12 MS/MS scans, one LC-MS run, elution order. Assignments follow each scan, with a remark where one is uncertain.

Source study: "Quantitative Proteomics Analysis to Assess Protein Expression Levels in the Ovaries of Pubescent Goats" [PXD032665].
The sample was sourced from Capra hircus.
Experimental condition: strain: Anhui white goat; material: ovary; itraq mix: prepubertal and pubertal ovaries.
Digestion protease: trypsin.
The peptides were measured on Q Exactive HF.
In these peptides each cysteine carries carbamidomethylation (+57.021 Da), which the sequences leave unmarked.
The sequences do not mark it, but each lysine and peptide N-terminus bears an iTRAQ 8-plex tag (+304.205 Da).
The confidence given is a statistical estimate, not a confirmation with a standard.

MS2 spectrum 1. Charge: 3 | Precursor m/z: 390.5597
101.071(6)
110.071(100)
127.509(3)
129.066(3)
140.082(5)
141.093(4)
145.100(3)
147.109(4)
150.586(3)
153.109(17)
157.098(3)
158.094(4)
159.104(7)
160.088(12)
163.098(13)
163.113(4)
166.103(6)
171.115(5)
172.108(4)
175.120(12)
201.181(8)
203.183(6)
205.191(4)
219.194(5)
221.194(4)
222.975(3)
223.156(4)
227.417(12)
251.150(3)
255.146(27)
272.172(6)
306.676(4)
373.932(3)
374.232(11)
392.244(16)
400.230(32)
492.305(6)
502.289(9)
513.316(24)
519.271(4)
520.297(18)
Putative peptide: SQHLGAPR - near certain
Mods: only the fixed ones; Explained intensity: 65%; Observed mass: 1168.657 Da
Annotated peaks:
101.071(6) = Imm-Q
110.071(100) = Imm-H
127.509(3) = ?
129.066(3) = internal GA
140.082(5) = ?
141.093(4) = ?
145.100(3) = ?
147.109(4) = ?
150.586(3) = ?
153.109(17) = ?
157.098(3) = ?
158.094(4) = y1-NH3
159.104(7) = ?
160.088(12) = ?
163.098(13) = ?
163.113(4) = ?
166.103(6) = ?
171.115(5) = internal LG
172.108(4) = y3++
175.120(12) = y1
201.181(8) = ?
203.183(6) = ?
205.191(4) = ?
219.194(5) = ?
221.194(4) = ?
222.975(3) = ?
223.156(4) = internal HL-CO
227.417(12) = ?
251.150(3) = internal HL
255.146(27) = y2-NH3
272.172(6) = y2
306.676(4) = ?
373.932(3) = ?
374.232(11) = ?
392.244(16) = b1
400.230(32) = y4
492.305(6) = a2
502.289(9) = b2-H2O
513.316(24) = y5
519.271(4) = ?
520.297(18) = b2

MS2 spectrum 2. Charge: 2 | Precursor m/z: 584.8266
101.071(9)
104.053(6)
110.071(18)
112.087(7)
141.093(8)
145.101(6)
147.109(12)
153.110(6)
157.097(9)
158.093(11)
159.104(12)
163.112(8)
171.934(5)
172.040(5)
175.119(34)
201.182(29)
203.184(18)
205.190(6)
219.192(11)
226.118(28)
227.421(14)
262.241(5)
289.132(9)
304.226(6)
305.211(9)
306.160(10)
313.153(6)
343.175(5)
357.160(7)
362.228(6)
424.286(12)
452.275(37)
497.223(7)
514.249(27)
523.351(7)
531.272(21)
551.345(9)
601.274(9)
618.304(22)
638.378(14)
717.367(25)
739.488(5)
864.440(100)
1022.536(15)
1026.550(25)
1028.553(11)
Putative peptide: FVSPQMR - likely
Observed mass: 1167.639 Da
Annotated peaks:
101.071(9) = Imm-Q
104.053(6) = Imm-M
110.071(18) = ?
112.087(7) = Imm-R-NH3
141.093(8) = ?
145.101(6) = ?
147.109(12) = ?
153.110(6) = ?
157.097(9) = ?
158.093(11) = y1-NH3
159.104(12) = ?
163.112(8) = ?
171.934(5) = ?
172.040(5) = ?
175.119(34) = y1
201.182(29) = ?
203.184(18) = ?
205.190(6) = ?
219.192(11) = ?
226.118(28) = ?
227.421(14) = ?
262.241(5) = ?
289.132(9) = y2-NH3
304.226(6) = ?
305.211(9) = whole tag
306.160(10) = y2
313.153(6) = ?
343.175(5) = ?
357.160(7) = internal PQM
362.228(6) = ?
424.286(12) = a1
452.275(37) = b1
497.223(7) = ?
514.249(27) = y4-NH3
523.351(7) = a2
531.272(21) = y4
551.345(9) = b2
601.274(9) = y5-NH3
618.304(22) = y5
638.378(14) = b3
717.367(25) = y6
739.488(5) = ?
864.440(100) = ?
1022.536(15) = ?
1026.550(25) = ?
1028.553(11) = ?

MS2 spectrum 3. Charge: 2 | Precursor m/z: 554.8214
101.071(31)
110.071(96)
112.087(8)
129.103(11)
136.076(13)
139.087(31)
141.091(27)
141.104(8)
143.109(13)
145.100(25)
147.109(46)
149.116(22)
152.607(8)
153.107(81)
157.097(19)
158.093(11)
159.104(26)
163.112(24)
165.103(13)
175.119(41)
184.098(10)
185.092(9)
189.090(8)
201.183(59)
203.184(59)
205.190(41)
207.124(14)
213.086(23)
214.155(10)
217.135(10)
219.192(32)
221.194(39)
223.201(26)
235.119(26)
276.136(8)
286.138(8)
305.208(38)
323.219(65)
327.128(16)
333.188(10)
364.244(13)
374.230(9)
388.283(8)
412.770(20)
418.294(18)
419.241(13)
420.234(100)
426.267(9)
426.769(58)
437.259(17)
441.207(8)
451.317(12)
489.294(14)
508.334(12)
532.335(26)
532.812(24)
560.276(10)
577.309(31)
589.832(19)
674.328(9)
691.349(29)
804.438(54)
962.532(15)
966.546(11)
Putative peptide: INPFSAR - toss-up
Observed mass: 1107.628 Da
Annotated peaks:
101.071(31) = ?
110.071(96) = ?
112.087(8) = Imm-R-NH3
129.103(11) = ?
136.076(13) = ?
139.087(31) = ?
141.091(27) = ?
141.104(8) = ?
143.109(13) = ?
145.100(25) = ?
147.109(46) = ?
149.116(22) = ?
152.607(8) = ?
153.107(81) = ?
157.097(19) = ?
158.093(11) = y1-NH3
159.104(26) = ?
163.112(24) = ?
165.103(13) = ?
175.119(41) = y1
184.098(10) = ?
185.092(9) = ?
189.090(8) = ?
201.183(59) = ?
203.184(59) = ?
205.190(41) = ?
207.124(14) = ?
213.086(23) = ?
214.155(10) = ?
217.135(10) = ?
219.192(32) = ?
221.194(39) = ?
223.201(26) = ?
235.119(26) = ?
276.136(8) = ?
286.138(8) = ?
305.208(38) = ?
323.219(65) = ?
327.128(16) = ?
333.188(10) = y3
364.244(13) = ?
374.230(9) = ?
388.283(8) = ?
412.770(20) = ?
418.294(18) = b1
419.241(13) = ?
420.234(100) = ?
426.267(9) = ?
426.769(58) = ?
437.259(17) = ?
441.207(8) = ?
451.317(12) = ?
489.294(14) = ?
508.334(12) = ?
532.335(26) = b2
532.812(24) = ?
560.276(10) = y5-NH3
577.309(31) = y5
589.832(19) = ?
674.328(9) = y6-NH3
691.349(29) = y6
804.438(54) = ?
962.532(15) = ?
966.546(11) = ?

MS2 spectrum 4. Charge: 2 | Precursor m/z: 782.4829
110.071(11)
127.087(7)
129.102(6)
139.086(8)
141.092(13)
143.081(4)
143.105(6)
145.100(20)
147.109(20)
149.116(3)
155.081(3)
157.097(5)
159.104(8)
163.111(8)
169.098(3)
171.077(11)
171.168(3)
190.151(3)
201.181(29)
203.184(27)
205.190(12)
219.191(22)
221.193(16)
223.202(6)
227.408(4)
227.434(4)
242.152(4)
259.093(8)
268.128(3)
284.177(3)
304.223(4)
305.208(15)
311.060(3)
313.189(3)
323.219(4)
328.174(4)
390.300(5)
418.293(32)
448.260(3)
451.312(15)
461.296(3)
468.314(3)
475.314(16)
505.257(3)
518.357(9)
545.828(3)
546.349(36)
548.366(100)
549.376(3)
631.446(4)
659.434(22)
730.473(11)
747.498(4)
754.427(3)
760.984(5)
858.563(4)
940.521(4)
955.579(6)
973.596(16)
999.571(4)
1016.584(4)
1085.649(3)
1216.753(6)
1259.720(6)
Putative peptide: no reliable match
Observed mass: 1562.951 Da

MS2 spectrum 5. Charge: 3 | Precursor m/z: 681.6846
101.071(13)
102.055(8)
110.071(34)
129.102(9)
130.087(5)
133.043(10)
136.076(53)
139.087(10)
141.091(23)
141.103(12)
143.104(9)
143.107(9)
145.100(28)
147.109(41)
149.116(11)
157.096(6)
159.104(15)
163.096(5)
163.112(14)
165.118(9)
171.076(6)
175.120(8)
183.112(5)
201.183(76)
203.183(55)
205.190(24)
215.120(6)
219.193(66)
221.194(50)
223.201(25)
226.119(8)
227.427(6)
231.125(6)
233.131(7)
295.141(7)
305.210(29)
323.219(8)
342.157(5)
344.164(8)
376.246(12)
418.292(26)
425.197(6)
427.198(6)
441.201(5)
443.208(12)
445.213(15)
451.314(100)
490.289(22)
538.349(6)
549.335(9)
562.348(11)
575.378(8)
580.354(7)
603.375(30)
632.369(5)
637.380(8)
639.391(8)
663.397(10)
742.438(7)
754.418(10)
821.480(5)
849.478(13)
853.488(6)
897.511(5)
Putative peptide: IMTAQYECYQK - toss-up
Observed mass: 2042.032 Da
Annotated peaks:
101.071(13) = Imm-Q
102.055(8) = Imm-E
110.071(34) = ?
129.102(9) = ?
130.087(5) = ?
133.043(10) = Imm-C(cam)
136.076(53) = Imm-Y
139.087(10) = ?
141.091(23) = ?
141.103(12) = ?
143.104(9) = ?
143.107(9) = ?
145.100(28) = ?
147.109(41) = ?
149.116(11) = ?
157.096(6) = ?
159.104(15) = ?
163.096(5) = ?
163.112(14) = ?
165.118(9) = ?
171.076(6) = ?
175.120(8) = ?
183.112(5) = ?
201.183(76) = ?
203.183(55) = ?
205.190(24) = ?
215.120(6) = ?
219.193(66) = ?
221.194(50) = ?
223.201(25) = ?
226.119(8) = ?
227.427(6) = ?
231.125(6) = ?
233.131(7) = ?
295.141(7) = ?
305.210(29) = whole tag
323.219(8) = ?
342.157(5) = ?
344.164(8) = ?
376.246(12) = ?
418.292(26) = b1
425.197(6) = ?
427.198(6) = ?
441.201(5) = ?
443.208(12) = ?
445.213(15) = ?
451.314(100) = y1
490.289(22) = ?
538.349(6) = ?
549.335(9) = b2
562.348(11) = y2-NH3
575.378(8) = ?
580.354(7) = ?
603.375(30) = ?
632.369(5) = b3-H2O
637.380(8) = ?
639.391(8) = ?
663.397(10) = ?
742.438(7) = y3
754.418(10) = ?
821.480(5) = a5
849.478(13) = b5
853.488(6) = ?
897.511(5) = ?

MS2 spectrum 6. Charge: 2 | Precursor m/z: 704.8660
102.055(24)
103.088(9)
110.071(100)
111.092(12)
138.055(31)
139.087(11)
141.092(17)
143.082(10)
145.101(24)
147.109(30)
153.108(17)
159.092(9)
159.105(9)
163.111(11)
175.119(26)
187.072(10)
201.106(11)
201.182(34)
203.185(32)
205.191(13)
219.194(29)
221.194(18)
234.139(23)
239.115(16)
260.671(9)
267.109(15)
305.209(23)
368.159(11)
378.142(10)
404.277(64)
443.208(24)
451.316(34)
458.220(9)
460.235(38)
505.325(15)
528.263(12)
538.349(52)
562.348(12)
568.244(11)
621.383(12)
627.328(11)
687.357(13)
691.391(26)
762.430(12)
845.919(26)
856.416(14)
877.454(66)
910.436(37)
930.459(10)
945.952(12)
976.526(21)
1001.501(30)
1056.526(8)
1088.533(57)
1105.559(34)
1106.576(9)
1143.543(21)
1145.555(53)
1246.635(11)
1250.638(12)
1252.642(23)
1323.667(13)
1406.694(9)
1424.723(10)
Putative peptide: unidentified
Observed mass: 1407.717 Da

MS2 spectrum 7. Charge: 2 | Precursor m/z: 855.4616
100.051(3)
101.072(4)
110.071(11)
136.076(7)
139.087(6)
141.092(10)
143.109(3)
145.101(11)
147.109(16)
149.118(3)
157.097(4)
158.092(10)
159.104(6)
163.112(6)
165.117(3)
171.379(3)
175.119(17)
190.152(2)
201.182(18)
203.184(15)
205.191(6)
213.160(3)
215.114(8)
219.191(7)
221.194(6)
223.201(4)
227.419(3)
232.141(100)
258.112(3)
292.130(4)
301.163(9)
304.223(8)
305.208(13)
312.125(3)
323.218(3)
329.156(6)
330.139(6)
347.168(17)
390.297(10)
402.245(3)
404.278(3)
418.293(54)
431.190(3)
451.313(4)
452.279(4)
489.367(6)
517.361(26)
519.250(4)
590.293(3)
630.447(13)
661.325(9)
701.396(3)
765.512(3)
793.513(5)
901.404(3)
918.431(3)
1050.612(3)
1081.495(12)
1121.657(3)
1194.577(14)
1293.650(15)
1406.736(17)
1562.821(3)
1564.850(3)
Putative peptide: unidentified
Observed mass: 1708.909 Da

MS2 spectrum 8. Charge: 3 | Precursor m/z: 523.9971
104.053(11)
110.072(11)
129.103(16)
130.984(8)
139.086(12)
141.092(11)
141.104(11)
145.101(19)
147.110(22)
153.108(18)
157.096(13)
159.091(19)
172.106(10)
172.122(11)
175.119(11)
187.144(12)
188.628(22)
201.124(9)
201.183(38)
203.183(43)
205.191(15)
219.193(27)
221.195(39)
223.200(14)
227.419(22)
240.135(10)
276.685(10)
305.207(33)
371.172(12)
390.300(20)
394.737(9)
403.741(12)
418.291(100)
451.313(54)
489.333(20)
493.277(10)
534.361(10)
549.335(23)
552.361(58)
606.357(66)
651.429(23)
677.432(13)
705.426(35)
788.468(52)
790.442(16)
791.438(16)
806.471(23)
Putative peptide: IMGVTLVTK - near certain
Mods: only the fixed ones; Explained intensity: 50%; Observed mass: 1568.969 Da
Annotated peaks:
104.053(11) = Imm-M
110.072(11) = ?
129.103(16) = internal GV-CO
130.984(8) = ?
139.086(12) = ?
141.092(11) = ?
141.104(11) = ?
145.101(19) = ?
147.110(22) = ?
153.108(18) = ?
157.096(13) = internal GV
159.091(19) = ?
172.106(10) = ?
172.122(11) = ?
175.119(11) = ?
187.144(12) = ?
188.628(22) = ?
201.124(9) = internal VT
201.183(38) = ?
203.183(43) = ?
205.191(15) = ?
219.193(27) = ?
221.195(39) = ?
223.200(14) = ?
227.419(22) = ?
240.135(10) = ?
276.685(10) = y2++
305.207(33) = ?
371.172(12) = ?
390.300(20) = a1
394.737(9) = ?
403.741(12) = ?
418.291(100) = b1
451.313(54) = y1
489.333(20) = ?
493.277(10) = ?
534.361(10) = y2-H2O
549.335(23) = b2
552.361(58) = y2
606.357(66) = b3
651.429(23) = y3
677.432(13) = a4
705.426(35) = b4
788.468(52) = b5-H2O
790.442(16) = ?
791.438(16) = ?
806.471(23) = b5

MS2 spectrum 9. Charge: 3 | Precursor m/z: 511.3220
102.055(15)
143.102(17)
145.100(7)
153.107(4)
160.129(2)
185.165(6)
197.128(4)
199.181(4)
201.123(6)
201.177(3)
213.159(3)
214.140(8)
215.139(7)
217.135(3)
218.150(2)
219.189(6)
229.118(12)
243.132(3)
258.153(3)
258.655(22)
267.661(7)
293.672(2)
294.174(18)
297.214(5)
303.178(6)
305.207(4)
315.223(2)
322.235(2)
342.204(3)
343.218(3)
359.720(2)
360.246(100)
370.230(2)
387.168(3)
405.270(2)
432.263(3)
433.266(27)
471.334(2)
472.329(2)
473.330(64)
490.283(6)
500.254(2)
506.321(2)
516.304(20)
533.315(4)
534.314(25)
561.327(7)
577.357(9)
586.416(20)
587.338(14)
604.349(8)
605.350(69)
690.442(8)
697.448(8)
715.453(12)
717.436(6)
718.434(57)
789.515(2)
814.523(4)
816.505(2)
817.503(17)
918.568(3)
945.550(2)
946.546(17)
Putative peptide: unknown
Observed mass: 1530.944 Da

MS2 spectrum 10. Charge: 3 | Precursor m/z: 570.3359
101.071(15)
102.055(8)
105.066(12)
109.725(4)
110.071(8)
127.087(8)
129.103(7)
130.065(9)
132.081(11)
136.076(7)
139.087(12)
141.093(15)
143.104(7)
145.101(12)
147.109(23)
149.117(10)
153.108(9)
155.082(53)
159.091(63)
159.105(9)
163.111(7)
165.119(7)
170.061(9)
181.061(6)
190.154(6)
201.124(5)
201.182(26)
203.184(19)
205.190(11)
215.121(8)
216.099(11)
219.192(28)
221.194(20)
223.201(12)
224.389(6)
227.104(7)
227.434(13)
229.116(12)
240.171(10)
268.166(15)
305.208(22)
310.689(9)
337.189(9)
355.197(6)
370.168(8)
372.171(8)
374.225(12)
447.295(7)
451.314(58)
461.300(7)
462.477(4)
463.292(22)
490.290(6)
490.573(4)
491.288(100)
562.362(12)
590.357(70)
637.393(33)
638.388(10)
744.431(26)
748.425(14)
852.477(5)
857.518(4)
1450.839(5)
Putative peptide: WVPGLSQWK - very likely
Mods: only the fixed ones; Explained intensity: 53%; Observed mass: 1707.986 Da
Annotated peaks:
101.071(15) = Imm-Q
102.055(8) = ?
105.066(12) = ?
109.725(4) = ?
110.071(8) = ?
127.087(8) = internal PG-CO
129.103(7) = ?
130.065(9) = ?
132.081(11) = ?
136.076(7) = ?
139.087(12) = ?
141.093(15) = ?
143.104(7) = ?
145.101(12) = ?
147.109(23) = ?
149.117(10) = ?
153.108(9) = ?
155.082(53) = internal PG
159.091(63) = Imm-W
159.105(9) = ?
163.111(7) = ?
165.119(7) = ?
170.061(9) = ?
181.061(6) = ?
190.154(6) = ?
201.124(5) = internal LS
201.182(26) = ?
203.184(19) = ?
205.190(11) = ?
215.121(8) = ?
216.099(11) = internal SQ
219.192(28) = ?
221.194(20) = ?
223.201(12) = ?
224.389(6) = ?
227.104(7) = ?
227.434(13) = ?
229.116(12) = ?
240.171(10) = ?
268.166(15) = internal PGL
305.208(22) = ?
310.689(9) = y2-NH3++
337.189(9) = ?
355.197(6) = internal PGLS
370.168(8) = ?
372.171(8) = ?
374.225(12) = ?
447.295(7) = ?
451.314(58) = y1
461.300(7) = ?
462.477(4) = ?
463.292(22) = a1
490.290(6) = ?
490.573(4) = ?
491.288(100) = b1
562.362(12) = a2
590.357(70) = b2
637.393(33) = y2
638.388(10) = ?
744.431(26) = b4
748.425(14) = y3-NH3
852.477(5) = y4
857.518(4) = b5
1450.839(5) = ?

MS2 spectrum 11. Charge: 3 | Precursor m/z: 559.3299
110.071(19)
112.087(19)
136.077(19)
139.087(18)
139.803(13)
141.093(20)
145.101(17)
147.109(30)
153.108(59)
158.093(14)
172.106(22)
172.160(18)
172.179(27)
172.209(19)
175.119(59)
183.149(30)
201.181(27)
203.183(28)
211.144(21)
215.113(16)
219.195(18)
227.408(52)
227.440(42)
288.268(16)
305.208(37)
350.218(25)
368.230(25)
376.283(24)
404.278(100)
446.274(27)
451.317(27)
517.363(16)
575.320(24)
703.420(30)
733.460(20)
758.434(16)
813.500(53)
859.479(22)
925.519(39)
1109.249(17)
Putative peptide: none found
Observed mass: 1674.968 Da

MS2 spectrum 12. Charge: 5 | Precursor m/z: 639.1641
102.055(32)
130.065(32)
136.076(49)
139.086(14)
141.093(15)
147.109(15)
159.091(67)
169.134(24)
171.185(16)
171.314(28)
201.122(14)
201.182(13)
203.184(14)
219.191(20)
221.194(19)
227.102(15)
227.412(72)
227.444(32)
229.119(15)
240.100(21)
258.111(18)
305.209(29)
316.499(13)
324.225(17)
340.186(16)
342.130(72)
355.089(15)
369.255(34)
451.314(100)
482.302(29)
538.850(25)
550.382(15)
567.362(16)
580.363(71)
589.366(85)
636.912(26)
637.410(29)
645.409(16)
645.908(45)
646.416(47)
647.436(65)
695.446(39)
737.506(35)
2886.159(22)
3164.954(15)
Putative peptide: KPELTLVWEPEDLEQEPVK - near certain
Mods: only the fixed ones; Explained intensity: 54%; Taxon: Capra hircus; Observed mass: 3190.784 Da
Annotated peaks:
102.055(32) = Imm-E
130.065(32) = ?
136.076(49) = ?
139.086(14) = ?
141.093(15) = ?
147.109(15) = ?
159.091(67) = Imm-W
169.134(24) = ?
171.185(16) = ?
171.314(28) = ?
201.122(14) = ?
201.182(13) = ?
203.184(14) = ?
219.191(20) = ?
221.194(19) = ?
227.102(15) = internal PE
227.412(72) = ?
227.444(32) = ?
229.119(15) = ?
240.100(21) = ?
258.111(18) = ?
305.209(29) = whole tag
316.499(13) = ?
324.225(17) = y3++
340.186(16) = internal PEL
342.130(72) = ?
355.089(15) = ?
369.255(34) = b1++
451.314(100) = y1
482.302(29) = b3++
538.850(25) = b4++
550.382(15) = y2
567.362(16) = ?
580.363(71) = b5-H2O++
589.366(85) = b5++
636.912(26) = b6-H2O++
637.410(29) = b6-NH3++
645.409(16) = ?
645.908(45) = b6++
646.416(47) = ?
647.436(65) = y3
695.446(39) = b7++
737.506(35) = b1
2886.159(22) = ?
3164.954(15) = ?